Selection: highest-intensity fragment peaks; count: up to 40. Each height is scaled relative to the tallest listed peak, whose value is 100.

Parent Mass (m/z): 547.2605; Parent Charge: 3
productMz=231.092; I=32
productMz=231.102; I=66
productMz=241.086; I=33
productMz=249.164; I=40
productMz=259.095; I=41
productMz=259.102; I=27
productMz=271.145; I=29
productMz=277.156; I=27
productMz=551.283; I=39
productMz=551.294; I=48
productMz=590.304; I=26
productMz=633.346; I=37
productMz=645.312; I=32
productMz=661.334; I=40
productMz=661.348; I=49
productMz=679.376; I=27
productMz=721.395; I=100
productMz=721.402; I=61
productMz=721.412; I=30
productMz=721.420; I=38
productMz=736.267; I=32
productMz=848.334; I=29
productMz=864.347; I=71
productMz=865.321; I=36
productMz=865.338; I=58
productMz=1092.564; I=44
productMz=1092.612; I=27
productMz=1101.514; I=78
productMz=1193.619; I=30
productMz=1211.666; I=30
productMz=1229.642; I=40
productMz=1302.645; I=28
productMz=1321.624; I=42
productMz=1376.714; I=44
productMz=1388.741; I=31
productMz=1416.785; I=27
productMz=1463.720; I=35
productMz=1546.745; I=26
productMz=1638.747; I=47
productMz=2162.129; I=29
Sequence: no reliable match

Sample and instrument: The sample derives from Homo sapiens. Recorded for this sample: run type: fraction series; strain: IHW09063; material: HLA-homozygous B lymphoblastoid cells; medium: RPMI with 15% fetal bovine serum and sodium pyruvate; extract: HLA-DQ-bound peptides (SPVL3 antibody affinity eluate); fraction: RP-HPLC fraction 19. The samples were not digested with a protease. The instrument was TripleTOF 5600.